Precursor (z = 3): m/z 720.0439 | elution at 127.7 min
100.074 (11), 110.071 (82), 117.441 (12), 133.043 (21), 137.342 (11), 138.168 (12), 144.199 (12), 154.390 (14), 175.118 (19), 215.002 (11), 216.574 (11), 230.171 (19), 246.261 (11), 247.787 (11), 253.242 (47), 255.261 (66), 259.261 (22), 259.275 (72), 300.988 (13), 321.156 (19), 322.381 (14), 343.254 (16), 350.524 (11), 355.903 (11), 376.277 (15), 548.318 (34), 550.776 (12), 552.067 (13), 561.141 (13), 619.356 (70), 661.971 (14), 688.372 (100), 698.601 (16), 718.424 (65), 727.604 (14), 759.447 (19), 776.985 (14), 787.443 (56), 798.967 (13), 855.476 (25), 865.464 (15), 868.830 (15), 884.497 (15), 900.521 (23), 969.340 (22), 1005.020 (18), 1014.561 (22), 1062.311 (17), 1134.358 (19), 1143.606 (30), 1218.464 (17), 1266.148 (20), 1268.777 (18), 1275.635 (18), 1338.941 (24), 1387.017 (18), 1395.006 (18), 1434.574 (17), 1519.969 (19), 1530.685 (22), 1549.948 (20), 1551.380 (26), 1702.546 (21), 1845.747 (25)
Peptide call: [+229.1629]-ISEEVLNEC[+57.0215]HVAPIYR (prob. 0.99)
Modifications: a TMT 6/10/11-plex tag on the N-terminus and carbamidomethylation on C9; Theoretical neutral mass: 2157.1091 Da; Mass error: +0.3 ppm; Cleavages seen: 11 of 15; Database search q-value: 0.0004; Observed mass: 2157.110 Da
Labelled peaks:
175.118  y1
548.318  y4
619.356  y5
718.424  y6
855.476  y7
343.254  b1
688.372  b4
787.443  b5
900.521  b6
1014.561  b7
1143.606  b8
321.156  y2-NH3
759.447  a5
110.071  imm(H)
133.043  imm(C(cam))
230.171  intact tag

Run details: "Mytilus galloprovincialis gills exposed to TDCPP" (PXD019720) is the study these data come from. organism=Mytilus galloprovincialis. Sample details: run type: fraction series; material: gills; mixed conditions: control, solvent control (acetone) and TDCPP 10 µg/L at 7 and 28 days; extract: high pH reversed-phase peptide fraction; fraction: fraction 3. Digested with trypsin. Instrument | LTQ Orbitrap Elite.